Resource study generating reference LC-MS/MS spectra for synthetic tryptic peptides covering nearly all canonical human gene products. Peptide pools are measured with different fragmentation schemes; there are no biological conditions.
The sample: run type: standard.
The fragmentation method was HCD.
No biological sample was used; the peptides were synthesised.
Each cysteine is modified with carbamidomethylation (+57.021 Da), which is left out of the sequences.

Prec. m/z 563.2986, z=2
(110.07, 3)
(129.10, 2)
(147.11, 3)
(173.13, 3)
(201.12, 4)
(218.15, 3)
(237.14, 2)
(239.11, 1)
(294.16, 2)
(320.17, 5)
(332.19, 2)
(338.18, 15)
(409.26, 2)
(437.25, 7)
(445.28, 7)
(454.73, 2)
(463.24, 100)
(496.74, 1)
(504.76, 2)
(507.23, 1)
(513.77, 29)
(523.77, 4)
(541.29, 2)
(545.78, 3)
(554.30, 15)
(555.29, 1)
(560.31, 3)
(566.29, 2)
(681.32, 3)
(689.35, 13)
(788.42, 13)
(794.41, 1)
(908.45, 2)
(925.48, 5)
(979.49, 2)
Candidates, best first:
1. VTHVEDLNAK [99%]
Formula: C48H80N14O17
Cleavages seen: 9 of 9
Observed mass: 1124.583 Da
Assignments:
| m/z | ion |
|---|---|
| 110.07 | Imm-H |
| 129.10 | y1-H2O |
| 147.11 | y1 |
| 173.13 | a2 |
| 201.12 | b2 |
| 218.15 | y2 |
| 237.14 | internal-HV |
| 239.11 | internal-TH |
| 320.17 | b3-H2O |
| 332.19 | y3 |
| 338.18 | b3 |
| 409.26 | a4 |
| 437.25 | b4 |
| 445.28 | y4 |
| 454.73 | b8²⁺ |
| 463.24 | y8²⁺ |
| 504.76 | y9-H2O²⁺ |
| 513.77 | y9²⁺ |
| 554.30 | parent-H2O²⁺ |
| 560.31 | y5 |
| 566.29 | b5 |
| 681.32 | b6 |
| 689.35 | y6 |
| 788.42 | y7 |
| 794.41 | b7 |
| 908.45 | b8 |
| 925.48 | y8 |
| 979.49 | b9 |